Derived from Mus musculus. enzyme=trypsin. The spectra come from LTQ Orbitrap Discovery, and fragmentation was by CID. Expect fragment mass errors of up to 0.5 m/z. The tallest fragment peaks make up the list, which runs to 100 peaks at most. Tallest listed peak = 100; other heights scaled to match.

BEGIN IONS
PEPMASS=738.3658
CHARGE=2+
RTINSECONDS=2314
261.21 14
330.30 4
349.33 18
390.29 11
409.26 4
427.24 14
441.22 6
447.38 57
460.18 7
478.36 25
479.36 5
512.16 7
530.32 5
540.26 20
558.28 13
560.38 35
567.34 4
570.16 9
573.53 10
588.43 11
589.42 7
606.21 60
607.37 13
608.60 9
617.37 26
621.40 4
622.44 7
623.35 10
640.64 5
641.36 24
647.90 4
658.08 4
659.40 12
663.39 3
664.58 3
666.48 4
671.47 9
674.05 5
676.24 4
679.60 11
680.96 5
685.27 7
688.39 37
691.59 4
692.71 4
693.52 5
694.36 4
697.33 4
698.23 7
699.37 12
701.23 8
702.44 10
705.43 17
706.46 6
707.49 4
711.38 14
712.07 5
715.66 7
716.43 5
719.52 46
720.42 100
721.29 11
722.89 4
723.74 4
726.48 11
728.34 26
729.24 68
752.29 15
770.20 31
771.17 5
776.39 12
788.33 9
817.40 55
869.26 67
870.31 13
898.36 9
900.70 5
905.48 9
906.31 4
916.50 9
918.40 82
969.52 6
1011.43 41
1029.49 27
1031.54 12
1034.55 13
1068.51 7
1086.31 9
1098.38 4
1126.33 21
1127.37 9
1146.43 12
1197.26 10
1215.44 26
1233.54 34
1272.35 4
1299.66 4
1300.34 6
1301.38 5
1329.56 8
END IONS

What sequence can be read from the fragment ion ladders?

Precursor: m/z 738.3658; charge: 2+; neutral mass: 1474.717 Da.

y series, C-terminal residue first, counted from water plus a proton (19.018):
y? 261.21: +242.19 = possibly E + L/I, or K/Q + N
y? 390.29: +129.08 = E
y? 447.38: +57.09 = G
y? 560.38: +113.00 = L/I
y? 688.39: +128.01 = K/Q
y? 817.40: +129.01 = E
y? 918.40: +101.00 = T
y? 1031.54: +113.14 = L/I
y? 1146.43: +114.89 = D
y? 1233.54: +87.11 = S
Interval from the last y ion to the full peptide (MH+): 242.18 = possibly E + L/I, or K/Q + N

b-ion ladder, read starting at the N-terminus, from a single proton (1.007):
b? 330.30: +329.29 = a gap, not read here
b? 558.28: +227.98 = possibly D + L/I, or E + V, or M + P, or N + N
b? 659.40: +101.12 = T
b? 788.33: +128.93 = E
b? 916.50: +128.17 = K/Q
b? 1029.49: +112.99 = L/I
b? 1215.44: +185.95 = possibly W, or A + D, or E + G, or S + V
Difference between MH+ less water and the last b ion: 242.27 = possibly E + L/I, or K/Q + N

Partial sequence: <242.18>SDLTE(K/Q)LGE<242.19>. L = Leu or Ile.

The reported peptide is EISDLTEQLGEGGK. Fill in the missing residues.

242.18: EI, 242.127 by calculation
242.19: GGK, 242.138 by calculation
Whole peptide: calculated 1474.715 Da, measured 1474.717.

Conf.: almost certain, 99%
Fragment assignments: y3 261.21, b3 330.30, y4 390.29, y8++ 409.26, b4-H2O 427.24, y5 447.38, a5 530.32, b5-H2O 540.26, b5 558.28, y6 560.38, y12++ 617.37, b6-H2O 641.36, b6 659.40, y13++ 674.05, y7 688.39, prec-H2O++ 729.24, b7 788.33, y8 817.40, b8-H2O 898.36, b8 916.50, y9 918.40, b9-H2O 1011.43, b9 1029.49, y10 1031.54, b10-H2O 1068.51, y11 1146.43, b11 1215.44, y12 1233.54